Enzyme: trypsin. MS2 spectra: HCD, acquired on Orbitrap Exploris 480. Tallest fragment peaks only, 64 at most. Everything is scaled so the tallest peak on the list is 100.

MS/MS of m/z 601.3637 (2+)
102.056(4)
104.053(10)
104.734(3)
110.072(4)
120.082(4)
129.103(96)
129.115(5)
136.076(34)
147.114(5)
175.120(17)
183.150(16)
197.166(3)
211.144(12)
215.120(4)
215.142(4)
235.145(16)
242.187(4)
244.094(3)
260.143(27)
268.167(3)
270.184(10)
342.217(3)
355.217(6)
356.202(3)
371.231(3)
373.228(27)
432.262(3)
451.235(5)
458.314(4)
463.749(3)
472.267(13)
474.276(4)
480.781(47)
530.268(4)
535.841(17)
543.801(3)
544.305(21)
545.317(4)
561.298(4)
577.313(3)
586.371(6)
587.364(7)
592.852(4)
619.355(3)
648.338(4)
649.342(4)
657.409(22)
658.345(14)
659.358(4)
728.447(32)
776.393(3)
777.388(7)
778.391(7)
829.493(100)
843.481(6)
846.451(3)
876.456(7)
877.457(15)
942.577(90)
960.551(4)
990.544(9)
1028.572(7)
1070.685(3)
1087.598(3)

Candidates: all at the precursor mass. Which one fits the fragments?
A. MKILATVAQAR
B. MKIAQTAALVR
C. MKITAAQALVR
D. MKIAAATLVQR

Answer: C

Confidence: very strong, 99%
Peak identities: y8 = 829.493, y9 = 942.577, y7 = 728.447, b2 = 260.143, b3 = 373.228, y6 = 657.409, y1 = 175.120, y10^2 = 535.841, Imm-M = 104.053, b3-H2O = 355.217, y5 = 586.371, Imm-R = 129.115, parent-NH3^2 = 592.852, b4 = 474.276, y4 = 458.314, b5 = 545.317, internal IT = 215.142, internal KI = 242.187, y10 = 1070.685, b3-NH3 = 356.202